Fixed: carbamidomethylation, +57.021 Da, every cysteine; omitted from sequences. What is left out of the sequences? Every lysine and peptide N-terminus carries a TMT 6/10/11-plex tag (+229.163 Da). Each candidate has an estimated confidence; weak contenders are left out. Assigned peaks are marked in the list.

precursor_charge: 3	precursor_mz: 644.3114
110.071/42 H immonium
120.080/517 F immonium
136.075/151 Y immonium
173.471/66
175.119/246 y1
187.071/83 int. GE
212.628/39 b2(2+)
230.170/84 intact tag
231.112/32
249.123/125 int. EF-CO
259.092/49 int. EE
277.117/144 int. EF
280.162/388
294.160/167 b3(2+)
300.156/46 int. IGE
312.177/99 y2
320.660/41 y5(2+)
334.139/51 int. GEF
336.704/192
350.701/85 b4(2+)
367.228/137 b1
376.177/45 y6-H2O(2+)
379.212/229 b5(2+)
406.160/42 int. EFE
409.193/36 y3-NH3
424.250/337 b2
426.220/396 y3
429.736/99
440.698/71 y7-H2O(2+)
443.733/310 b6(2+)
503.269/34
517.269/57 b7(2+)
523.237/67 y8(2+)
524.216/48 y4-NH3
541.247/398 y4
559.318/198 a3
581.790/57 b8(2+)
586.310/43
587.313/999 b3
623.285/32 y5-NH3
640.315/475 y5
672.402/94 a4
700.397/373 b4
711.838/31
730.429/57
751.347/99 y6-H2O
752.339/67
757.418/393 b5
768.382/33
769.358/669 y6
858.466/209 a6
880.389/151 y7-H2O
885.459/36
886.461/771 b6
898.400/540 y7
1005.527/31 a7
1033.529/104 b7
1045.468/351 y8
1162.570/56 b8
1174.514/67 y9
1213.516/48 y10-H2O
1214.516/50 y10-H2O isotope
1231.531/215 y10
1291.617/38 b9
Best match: HGYIGEFEEVDNHR (99%)
PTMs: only the fixed ones
Calculated mass: 1929.9172 Da
Mass error: -2.5 ppm
Bond coverage: 13 of 13
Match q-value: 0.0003
Measured neutral mass: 1929.912 Da
Order not fixed by the main ion series: none

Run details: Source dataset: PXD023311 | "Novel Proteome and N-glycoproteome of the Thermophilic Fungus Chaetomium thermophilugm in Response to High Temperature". The sample was obtained from Thermochaetoides thermophila. Sample conditions: strain: CGMCC 3.17990; material: mycelium; medium: CCM medium; time: 3 days growth; temperature: 30, 50 and 55 °C mixed in one TMT set; fraction: 1. Digestion protease: trypsin. Spectra were recorded on Q Exactive Plus using HCD fragmentation.